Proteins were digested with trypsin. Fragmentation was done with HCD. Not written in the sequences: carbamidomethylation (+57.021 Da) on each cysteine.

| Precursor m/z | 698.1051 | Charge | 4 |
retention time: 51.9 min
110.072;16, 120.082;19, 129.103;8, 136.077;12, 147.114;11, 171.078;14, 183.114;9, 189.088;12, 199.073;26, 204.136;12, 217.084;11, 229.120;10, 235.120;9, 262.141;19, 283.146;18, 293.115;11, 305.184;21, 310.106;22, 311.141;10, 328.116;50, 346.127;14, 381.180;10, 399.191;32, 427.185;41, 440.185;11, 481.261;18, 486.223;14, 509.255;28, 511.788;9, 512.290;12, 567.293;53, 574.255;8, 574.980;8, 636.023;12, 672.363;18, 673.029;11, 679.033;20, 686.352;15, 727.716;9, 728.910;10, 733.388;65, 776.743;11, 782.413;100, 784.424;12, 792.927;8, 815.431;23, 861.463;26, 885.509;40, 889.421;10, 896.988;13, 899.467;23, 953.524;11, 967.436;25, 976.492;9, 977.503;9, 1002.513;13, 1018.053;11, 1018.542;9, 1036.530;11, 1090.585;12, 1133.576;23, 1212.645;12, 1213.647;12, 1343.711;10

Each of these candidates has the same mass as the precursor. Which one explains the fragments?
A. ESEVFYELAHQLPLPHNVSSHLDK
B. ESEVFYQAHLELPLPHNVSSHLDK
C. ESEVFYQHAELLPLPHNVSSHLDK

Candidate A: ESEVFYELAHQLPLPHNVSSHLDK. Number of matched b and y ions: 23 for A, 18 for B and 18 for C.

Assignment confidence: secure, 99%
Assignments:
782.413  y20+++
733.388  y19+++
567.293  y10++
328.116  b3-H2O+
427.185  b4-H2O+
199.073  b2-H2O+
861.463  y15++
899.467  y8+
815.431  y21+++
1133.576  y10+
679.033  y18+++
262.141  y2+
120.082  F immonium
672.363  y12++
283.146  int FY-CO
110.072  H immonium
686.352  y6+
346.127  b3+
896.988  y16++
636.023  y17+++
136.077  Y immonium
1213.647  y21-H2O++
189.088  a2+
784.424  y14-NH3++
1090.585  y19-H2O++
512.290  y4+
147.114  y1+
293.115  int YE
217.084  b2+
1036.530  y9+
440.185  int FYE
953.524  y17++
1018.053  y18++
1343.711  y12+
229.120  int EV
311.141  int FY
728.910  y13++
235.120  int PH
574.255  b5-H2O+
129.103  y1-H2O+
792.927  y14++